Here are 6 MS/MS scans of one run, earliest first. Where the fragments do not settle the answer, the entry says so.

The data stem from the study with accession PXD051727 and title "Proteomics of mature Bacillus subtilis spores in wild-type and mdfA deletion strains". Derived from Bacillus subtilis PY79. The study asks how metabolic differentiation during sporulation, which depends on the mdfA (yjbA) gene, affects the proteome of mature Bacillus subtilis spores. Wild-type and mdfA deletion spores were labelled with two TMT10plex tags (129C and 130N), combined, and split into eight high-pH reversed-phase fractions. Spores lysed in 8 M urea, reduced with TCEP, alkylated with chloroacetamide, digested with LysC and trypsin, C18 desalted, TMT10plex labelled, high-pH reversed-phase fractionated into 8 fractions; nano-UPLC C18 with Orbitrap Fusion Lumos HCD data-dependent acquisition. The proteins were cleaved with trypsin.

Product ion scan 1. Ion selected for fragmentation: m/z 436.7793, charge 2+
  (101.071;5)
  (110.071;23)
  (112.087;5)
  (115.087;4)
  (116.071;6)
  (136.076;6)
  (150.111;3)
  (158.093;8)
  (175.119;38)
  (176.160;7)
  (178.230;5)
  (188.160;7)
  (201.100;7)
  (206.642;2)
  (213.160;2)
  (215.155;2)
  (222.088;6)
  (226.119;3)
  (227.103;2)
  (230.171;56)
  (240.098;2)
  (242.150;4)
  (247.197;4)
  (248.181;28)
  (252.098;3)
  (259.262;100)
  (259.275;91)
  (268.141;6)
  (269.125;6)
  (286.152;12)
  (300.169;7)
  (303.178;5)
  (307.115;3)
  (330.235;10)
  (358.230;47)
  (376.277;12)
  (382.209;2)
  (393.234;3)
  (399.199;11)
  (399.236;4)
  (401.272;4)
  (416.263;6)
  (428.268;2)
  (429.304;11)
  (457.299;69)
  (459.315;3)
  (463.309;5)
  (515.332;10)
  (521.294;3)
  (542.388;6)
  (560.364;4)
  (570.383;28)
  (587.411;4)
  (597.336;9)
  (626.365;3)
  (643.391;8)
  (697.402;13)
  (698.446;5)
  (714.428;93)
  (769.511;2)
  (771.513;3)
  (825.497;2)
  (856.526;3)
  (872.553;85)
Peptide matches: no reliable match

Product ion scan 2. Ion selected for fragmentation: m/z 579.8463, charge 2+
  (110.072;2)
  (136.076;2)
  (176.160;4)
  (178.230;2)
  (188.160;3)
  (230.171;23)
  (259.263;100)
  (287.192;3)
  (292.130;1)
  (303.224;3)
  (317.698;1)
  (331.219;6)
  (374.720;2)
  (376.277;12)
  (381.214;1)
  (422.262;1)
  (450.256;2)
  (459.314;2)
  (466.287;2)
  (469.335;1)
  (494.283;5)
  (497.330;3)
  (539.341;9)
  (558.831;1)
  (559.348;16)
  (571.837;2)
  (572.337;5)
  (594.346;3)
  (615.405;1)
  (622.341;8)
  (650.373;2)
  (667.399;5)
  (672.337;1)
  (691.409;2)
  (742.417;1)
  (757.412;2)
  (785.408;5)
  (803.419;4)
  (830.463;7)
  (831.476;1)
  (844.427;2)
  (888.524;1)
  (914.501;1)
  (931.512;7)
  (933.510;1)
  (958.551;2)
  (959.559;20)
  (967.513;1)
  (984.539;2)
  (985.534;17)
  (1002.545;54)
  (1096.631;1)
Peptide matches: unassigned

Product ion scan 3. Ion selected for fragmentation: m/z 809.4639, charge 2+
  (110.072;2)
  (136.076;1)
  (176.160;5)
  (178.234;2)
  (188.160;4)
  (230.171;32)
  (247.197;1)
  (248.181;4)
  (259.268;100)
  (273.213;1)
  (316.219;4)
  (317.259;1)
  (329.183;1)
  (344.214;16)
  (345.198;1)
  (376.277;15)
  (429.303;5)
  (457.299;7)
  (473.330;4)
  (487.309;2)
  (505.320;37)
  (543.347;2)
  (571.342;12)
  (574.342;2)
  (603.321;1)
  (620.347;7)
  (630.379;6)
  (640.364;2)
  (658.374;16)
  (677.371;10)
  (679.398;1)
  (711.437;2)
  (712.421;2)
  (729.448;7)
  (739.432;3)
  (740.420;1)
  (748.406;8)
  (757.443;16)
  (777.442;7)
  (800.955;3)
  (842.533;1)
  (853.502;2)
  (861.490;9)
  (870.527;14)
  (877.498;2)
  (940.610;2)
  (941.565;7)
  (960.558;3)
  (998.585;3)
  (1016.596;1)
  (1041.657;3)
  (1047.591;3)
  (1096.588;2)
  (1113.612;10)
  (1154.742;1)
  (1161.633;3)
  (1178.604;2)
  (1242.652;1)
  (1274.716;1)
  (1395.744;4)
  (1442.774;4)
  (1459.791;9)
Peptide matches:
1) [TMT6plex]-DGEILLNEEK[TMT6plex]: weak
Fragment annotation:
  230.17 whole tag
  345.20 b1
  376.28 y1
  487.31 y2-18
  505.32 y2
  748.41 y4
  800.96 p-17^2
  861.49 y5
  1113.61 b8
  1242.65 b9

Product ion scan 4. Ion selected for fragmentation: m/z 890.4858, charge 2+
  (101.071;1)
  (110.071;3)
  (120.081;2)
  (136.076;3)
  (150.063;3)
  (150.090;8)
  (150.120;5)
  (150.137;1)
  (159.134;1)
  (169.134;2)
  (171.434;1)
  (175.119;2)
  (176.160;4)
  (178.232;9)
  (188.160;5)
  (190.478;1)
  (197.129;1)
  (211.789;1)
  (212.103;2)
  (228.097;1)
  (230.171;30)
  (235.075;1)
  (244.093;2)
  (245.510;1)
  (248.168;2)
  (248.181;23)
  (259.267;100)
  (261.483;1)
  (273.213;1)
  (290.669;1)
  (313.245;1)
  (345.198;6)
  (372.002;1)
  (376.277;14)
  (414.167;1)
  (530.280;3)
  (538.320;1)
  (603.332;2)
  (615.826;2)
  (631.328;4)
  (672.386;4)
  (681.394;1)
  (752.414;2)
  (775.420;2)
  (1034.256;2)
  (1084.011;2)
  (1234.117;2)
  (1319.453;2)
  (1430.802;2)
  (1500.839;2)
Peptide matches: no confident match

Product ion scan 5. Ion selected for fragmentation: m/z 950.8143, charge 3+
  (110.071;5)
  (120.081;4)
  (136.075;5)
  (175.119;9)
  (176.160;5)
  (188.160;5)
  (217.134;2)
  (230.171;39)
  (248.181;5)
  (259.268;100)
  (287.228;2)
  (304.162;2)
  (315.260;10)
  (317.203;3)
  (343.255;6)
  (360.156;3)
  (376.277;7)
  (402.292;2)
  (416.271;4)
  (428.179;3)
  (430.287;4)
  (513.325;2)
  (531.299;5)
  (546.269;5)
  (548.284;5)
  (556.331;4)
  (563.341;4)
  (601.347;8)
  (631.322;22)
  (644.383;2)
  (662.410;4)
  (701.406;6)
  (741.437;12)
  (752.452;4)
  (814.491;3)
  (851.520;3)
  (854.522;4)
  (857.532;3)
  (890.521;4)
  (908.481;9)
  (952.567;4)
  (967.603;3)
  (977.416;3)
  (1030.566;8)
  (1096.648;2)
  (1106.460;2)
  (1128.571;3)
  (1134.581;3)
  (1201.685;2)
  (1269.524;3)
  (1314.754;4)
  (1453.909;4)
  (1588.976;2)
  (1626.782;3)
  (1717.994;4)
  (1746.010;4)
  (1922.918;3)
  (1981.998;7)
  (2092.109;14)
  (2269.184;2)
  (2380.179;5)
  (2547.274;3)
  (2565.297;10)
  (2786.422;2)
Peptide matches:
1) [TMT6plex]-ISM[Oxidation]LDLLEK[TMT6plex]YEAC[Carbamidomethyl]DM[Oxidation]PFER: very weak
Fragment annotation:
  120.08 imm F
  136.08 imm Y
  175.12 y1
  230.17 whole tag
  304.16 y2
  315.26 a1
  343.26 b1
  402.29 a2
  430.29 b2
  513.33 b3-64
  548.28 y4
  631.32 y5-64
  741.44 b5-64
  854.52 b6-64
  967.60 b7-64
  977.42 y8-64
  1096.65 b8-64
  1106.46 y9-64
  1269.52 y10-64
  1453.91 b9-64
  1626.78 y11-64
  1746.01 b11-64
  1982.00 y14-64
  2092.11 b14-64
  2547.27 b17

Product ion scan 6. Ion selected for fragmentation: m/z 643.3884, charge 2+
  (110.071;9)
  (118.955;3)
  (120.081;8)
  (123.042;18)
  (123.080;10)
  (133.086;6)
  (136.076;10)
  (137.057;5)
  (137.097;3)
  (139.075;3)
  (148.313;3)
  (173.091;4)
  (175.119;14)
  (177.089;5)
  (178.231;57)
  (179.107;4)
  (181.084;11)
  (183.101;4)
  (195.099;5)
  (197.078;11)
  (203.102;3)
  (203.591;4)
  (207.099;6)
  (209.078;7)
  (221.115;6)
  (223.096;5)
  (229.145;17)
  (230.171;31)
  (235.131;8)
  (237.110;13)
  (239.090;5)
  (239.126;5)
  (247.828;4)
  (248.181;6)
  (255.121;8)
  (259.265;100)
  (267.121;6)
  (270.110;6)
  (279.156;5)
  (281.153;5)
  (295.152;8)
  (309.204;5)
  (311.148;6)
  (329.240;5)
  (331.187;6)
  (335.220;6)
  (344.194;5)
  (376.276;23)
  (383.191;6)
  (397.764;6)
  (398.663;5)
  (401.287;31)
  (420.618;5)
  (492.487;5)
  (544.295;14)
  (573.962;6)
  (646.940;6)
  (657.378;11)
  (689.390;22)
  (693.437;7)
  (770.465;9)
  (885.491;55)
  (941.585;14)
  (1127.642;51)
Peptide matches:
1) [TMT6plex]-DQAILDIIR: moderate
Fragment annotation:
  175.12 y1
  230.17 whole tag
  401.29 y3
  544.30 b3
  657.38 b4
  770.47 b5
  885.49 b6
  941.59 y8